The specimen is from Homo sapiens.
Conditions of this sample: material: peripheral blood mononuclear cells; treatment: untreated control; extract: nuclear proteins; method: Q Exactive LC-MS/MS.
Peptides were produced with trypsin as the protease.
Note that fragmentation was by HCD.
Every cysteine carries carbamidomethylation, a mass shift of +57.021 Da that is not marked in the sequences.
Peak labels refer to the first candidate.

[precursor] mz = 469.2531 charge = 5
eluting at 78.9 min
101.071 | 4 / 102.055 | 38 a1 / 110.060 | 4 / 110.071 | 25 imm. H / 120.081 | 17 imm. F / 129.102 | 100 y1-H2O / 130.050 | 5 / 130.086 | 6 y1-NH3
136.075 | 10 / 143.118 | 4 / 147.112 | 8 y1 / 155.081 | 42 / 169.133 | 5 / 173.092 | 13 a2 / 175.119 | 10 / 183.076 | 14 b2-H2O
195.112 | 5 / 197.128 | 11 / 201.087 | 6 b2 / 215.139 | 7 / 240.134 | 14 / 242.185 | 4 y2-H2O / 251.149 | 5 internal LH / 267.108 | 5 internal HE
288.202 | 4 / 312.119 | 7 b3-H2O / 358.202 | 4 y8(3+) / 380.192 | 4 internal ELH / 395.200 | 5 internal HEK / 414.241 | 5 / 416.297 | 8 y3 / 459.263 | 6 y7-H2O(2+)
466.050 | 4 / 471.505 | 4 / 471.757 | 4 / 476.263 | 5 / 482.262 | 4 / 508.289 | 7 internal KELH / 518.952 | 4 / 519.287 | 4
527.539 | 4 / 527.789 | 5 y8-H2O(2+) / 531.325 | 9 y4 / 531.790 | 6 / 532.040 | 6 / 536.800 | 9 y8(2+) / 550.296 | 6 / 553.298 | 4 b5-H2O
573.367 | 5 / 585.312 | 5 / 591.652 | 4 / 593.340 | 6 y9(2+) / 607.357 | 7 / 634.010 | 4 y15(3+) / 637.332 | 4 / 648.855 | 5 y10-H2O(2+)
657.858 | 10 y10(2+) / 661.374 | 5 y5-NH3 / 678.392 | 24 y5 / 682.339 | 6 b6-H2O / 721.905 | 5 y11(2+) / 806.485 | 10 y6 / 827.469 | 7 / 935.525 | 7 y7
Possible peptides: {"EAELKEAEKELHEKFDRLK": "very strong"}
Molecular formula: C103H168N28O34; Error: +0.6 ppm; Explained intensity: 65%; Cleavages seen: 12 of 18; Organism: Homo sapiens